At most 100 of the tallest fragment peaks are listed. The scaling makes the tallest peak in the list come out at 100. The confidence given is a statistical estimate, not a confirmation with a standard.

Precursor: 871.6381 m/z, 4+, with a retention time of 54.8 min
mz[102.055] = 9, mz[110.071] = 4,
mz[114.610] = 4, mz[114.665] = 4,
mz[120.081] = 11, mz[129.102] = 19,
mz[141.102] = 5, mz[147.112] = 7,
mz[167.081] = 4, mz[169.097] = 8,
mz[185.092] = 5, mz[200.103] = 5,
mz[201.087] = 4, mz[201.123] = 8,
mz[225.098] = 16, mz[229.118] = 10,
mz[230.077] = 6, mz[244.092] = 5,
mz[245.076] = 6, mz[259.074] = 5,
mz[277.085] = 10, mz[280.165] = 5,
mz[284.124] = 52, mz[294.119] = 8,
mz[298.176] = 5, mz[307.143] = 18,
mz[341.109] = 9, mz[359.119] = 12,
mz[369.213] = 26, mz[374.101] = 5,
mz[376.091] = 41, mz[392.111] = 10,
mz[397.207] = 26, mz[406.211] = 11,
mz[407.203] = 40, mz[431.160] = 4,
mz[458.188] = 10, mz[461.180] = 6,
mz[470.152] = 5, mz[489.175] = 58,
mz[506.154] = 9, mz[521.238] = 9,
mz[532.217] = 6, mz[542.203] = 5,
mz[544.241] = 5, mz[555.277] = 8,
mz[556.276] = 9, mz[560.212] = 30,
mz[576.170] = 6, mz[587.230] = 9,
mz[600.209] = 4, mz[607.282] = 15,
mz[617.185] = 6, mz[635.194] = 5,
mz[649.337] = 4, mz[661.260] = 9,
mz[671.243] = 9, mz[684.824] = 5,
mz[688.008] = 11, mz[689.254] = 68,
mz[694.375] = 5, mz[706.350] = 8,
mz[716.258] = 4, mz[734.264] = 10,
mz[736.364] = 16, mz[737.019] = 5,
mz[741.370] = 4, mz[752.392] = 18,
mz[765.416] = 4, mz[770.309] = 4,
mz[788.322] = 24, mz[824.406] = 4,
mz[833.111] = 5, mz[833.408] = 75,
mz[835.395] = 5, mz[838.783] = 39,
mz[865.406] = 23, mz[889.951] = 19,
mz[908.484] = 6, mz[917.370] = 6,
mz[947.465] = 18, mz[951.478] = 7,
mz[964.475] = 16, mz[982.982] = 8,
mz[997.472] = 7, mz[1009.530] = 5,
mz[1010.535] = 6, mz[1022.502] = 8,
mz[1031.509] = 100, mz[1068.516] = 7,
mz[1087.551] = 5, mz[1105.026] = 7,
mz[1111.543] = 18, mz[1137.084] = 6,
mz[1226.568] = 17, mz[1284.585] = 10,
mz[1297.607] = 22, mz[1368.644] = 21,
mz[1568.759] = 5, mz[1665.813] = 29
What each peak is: 147.112 y1 +K, 307.143 y2 +C[Carbamidomethyl], 406.211 y3 +V, 521.238 y4 +D, 649.337 y5 +K, 736.364 y6 +S, 865.406 y7 +E, 964.475 y8 +V, 1111.543 y9 +F, 556.276 y9^2, 1226.568 y10 +D, 1297.607 y11 +A, 1368.644 y12 +A, 684.824 y12^2, 741.370 y13^2 +L, 1568.759 y14 +S, 1665.813 y15 +P, 833.408 y15^2, 889.951 y16^2 +L, 947.465 y17^2 +D, 982.982 y18^2 +A, 1031.509 y19^2 +P, 688.008 y19^3, 1105.026 y20^2 +M[Oxidation], 737.019 y20^3, 225.098 b2 +SH, 376.091 b3 +C[Trioxidation], 489.175 b4 +I, 560.212 b5 +A, 689.254 b6 +E, 788.322 b7 +V, 917.370 b8 +E, 129.102 y1-18, 824.406 y15-18^2, 1022.502 y19-18^2, 542.203 b5-18, 671.243 b6-18, 770.309 b7-18, 461.180 a4, 532.217 a5, 661.260 a6, 141.102 internal-PA-28, 167.081 internal-PS-18, 169.097 internal-PA, 185.092 internal-PS, 201.087 internal-AE, 201.123 internal-SL, 229.118 internal-EV, 230.077 internal-ND, 244.092 internal-EN, 245.076 internal-DE, 259.074 internal-EM[Oxidation]-18, 277.085 internal-EM[Oxidation], 280.165 internal-LPS-18, 284.124 internal-PAD, 298.176 internal-LPS, 341.109 internal-END-18, 359.119 internal-END, 369.213 internal-PSLA, 374.101 internal-DEM[Oxidation]-18, 392.111 internal-DEM[Oxidation], 397.207 internal-PADL, 431.160 internal-M[Oxidation]PAD, 458.188 internal-VEND, 506.154 internal-NDEM[Oxidation], 555.277 internal-PSLAAD, 102.055 Imm-E, 110.071 Imm-H, 120.081 Imm-F
Candidates:
#1 SHC[Trioxidation]IAEVENDEM[Oxidation]PADLPSLAADFVESKDVC[Carbamidomethyl]K | 0.90
Theoretical neutral mass: 3482.5164 Da | Error: +2.0 ppm | Explained intensity: 80% | Protein: Albumin (ALB, P02768) | Location: 311-341 | Species: Homo sapiens | Residues whose order the peaks leave open: S1-H2, N9-E11

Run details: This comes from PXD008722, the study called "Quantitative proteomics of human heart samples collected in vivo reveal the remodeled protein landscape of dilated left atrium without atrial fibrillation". Species: Homo sapiens. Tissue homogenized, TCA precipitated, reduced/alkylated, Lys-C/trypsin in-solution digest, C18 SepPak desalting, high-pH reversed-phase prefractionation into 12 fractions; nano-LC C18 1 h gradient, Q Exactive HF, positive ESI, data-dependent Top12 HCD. Sample conditions: material: right atrium biopsy; clinical group: mitral valve regurgitation; fraction: 12. The proteins were cleaved with trypsin. Fragmentation by HCD.